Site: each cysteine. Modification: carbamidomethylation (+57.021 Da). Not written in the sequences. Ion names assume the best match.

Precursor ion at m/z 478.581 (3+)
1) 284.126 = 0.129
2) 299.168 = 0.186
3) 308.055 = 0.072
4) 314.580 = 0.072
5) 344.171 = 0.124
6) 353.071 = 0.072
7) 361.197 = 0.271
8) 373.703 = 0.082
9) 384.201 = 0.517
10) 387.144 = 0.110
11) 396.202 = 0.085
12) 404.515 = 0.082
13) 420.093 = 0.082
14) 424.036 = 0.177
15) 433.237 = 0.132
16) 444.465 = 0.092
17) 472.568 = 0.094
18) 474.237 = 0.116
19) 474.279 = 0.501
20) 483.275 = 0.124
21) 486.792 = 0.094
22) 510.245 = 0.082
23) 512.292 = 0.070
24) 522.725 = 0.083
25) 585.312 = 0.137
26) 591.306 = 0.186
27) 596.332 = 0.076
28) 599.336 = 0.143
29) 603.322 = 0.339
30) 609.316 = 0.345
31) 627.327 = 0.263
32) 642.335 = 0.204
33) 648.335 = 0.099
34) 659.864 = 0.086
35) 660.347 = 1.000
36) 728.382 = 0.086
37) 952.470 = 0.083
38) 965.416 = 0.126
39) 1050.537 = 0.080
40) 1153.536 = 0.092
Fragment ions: y5 660.347, b3 384.201, y3 474.279, b6-H2O 609.316, y4 603.322, y2 361.197, b6 627.327, y5-H2O 642.335, y4-H2O 585.312, b4 483.275, y2-NH3 344.171, y9 1050.537
Plausible peptides:
1. VFHVGSFGELWR 0.99
Modified residues: none | Intensity explained: 57% | Bond coverage: 7 of 11 | Source protein: snRNA-activating protein complex subunit 3 (Snapc3, Q9D2C9) | Organism: Mus musculus | Observed mass: 1432.721 Da | Order not shown by the fragments: V1-H3, G5-S6, W11-R12

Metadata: organism=Mus musculus. Conditions of this sample: treatment: proximity-dependent biotinylation of Lima1 interactors; extract: anti-biotin antibody enrichment of biotinylated peptides. The protease used was trypsin. The instrument was timsTOF Pro. Note that fragments of known charge are reported as if singly charged.